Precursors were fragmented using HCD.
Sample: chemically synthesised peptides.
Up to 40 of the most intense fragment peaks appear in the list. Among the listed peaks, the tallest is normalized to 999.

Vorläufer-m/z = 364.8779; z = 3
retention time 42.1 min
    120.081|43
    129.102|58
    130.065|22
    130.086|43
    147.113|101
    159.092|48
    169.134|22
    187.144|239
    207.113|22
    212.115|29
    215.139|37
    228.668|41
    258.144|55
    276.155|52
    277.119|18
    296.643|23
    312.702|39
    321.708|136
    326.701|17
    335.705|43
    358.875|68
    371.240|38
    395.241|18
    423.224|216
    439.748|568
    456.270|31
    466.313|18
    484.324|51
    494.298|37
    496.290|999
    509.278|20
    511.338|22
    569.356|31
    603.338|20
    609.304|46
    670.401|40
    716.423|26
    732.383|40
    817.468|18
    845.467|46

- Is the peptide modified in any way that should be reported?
  Modifications to report: none.

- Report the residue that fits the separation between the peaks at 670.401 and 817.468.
  Gap: 147.067 | Match: phenylalanine (F) | Residue mass: 147.068

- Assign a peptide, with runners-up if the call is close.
  TLRLWFEK (99%)

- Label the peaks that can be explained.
  120.081 -> immonium F; 129.102 -> y1-H2O; 130.086 -> y1-NH3; 147.113 -> y1; 159.092 -> immonium W; 187.144 -> a2; 212.115 -> y3²⁺; 215.139 -> b2; 258.144 -> y2-H2O; 276.155 -> y2; 277.119 -> int(FE); 296.643 -> y4-NH3²⁺; 326.701 -> b5-H2O²⁺; 335.705 -> b5²⁺; 358.875 -> precursor-H2O³⁺; 371.240 -> b3; 423.224 -> y3; 439.748 -> y6²⁺; 456.270 -> int(RLW); 466.313 -> b4-H2O; 484.324 -> b4; 496.290 -> y7²⁺; 569.356 -> int(LRLW); 603.338 -> int(RLWF); 609.304 -> y4; 670.401 -> b5; 817.468 -> b6

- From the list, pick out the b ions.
  b2, b3, b4, b5 and b6.

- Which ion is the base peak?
  m/z 496.290: y7²⁺, the last 7 residues (LRLWFEK), charge 2+.

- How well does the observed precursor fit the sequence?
  theoretical_mz=364.8782; error=-0.8 ppm.